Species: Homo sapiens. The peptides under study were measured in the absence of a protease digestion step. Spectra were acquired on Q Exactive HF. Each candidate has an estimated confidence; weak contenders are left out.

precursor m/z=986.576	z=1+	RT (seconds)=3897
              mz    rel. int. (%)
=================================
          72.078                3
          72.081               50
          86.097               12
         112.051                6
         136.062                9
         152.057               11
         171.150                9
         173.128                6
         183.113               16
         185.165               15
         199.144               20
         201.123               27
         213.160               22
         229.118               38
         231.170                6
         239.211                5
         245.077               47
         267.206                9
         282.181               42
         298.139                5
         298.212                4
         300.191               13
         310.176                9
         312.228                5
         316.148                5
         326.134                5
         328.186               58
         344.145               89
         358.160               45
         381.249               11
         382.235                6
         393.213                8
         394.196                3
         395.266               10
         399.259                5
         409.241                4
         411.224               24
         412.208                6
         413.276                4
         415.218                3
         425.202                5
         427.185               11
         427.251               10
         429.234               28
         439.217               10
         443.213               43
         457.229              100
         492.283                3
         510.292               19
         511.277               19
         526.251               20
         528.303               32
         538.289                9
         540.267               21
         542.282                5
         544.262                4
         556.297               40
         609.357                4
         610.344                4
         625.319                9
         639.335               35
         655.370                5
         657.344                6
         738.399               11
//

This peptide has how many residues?
Number of residues: 9.

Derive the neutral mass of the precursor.
Using (m/z − 1.00728) × 1, the mass is 985.569 Da.

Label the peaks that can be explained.
y2 = 231.170 | b2 = 213.160 | b3 = 328.186 | b4 = 457.229 | b5 = 556.297 | b6 = 655.370 | y4-H2O = 413.276 | b4-H2O = 439.217 | b5-H2O = 538.289 | b7-H2O = 738.399 | a2 = 185.165 | a3 = 300.191 | a4 = 429.234 | a5 = 528.303 | int. DEV-H2O = 326.134 | int. DEV = 344.145 | int. LDE = 358.160 | int. VVTV = 399.259 | int. DEVV = 443.213 | imm. V = 72.081 | imm. L/I = 86.097

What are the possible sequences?
VLDEVVTVL 99%

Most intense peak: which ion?
Peak at m/z 457.229, assigned b4: the first 4 residues (VLDE), charge 1+.